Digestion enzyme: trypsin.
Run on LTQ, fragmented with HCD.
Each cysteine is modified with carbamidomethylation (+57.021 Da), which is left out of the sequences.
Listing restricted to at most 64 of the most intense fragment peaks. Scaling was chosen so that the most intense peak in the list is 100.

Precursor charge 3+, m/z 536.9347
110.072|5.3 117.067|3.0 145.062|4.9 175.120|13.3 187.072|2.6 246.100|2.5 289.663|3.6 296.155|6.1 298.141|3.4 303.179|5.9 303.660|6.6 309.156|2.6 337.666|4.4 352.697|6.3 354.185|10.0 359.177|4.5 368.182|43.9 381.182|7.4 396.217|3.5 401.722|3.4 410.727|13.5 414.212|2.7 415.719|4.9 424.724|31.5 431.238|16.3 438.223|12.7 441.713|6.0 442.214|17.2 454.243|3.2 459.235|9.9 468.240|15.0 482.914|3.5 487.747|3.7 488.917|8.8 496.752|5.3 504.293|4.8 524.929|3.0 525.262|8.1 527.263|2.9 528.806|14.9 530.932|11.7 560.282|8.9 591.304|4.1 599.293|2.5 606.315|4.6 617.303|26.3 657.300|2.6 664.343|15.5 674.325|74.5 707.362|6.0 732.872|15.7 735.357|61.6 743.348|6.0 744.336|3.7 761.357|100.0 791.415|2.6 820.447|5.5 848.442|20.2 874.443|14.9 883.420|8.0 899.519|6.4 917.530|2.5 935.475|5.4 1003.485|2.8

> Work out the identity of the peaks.
175.12,y1+ +R
303.18,y2+ +Q
431.24,y3+ +Q
560.28,y4+ +E
617.30,y5+ +G
309.16,y5++
674.33,y6+ +G
337.67,y6++
761.36,y7+ +S
381.18,y7++
874.44,y8+ +L
1003.49,y9+ +E
664.34,y12++ +RPA
732.87,y13++ +H
488.92,y13+++
145.06,b2+ +GS
438.22,b4+ +HR
606.32,b6+ +PA
303.66,b6++
735.36,b7+ +E
368.18,b7++
848.44,b8+ +L
424.72,b8++
935.48,b9+ +S
468.24,b9++
496.75,b10++ +G
525.26,b11++ +G
414.21,y3-NH3+
599.29,y5-H2O+
657.30,y6-NH3+
743.35,y7-H2O+
744.34,y7-NH3+
359.18,b7-H2O++
415.72,b8-H2O++
459.24,b9-H2O++
487.75,b10-H2O++
117.07,a2+
707.36,a7+
820.45,a8+
530.93,precursor-H2O+++
187.07,GE internal
298.14,PAE internal
454.24,RPAE internal
110.07,immonium H

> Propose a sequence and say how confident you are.
1. GSHRPAELSGGEQQR, 99%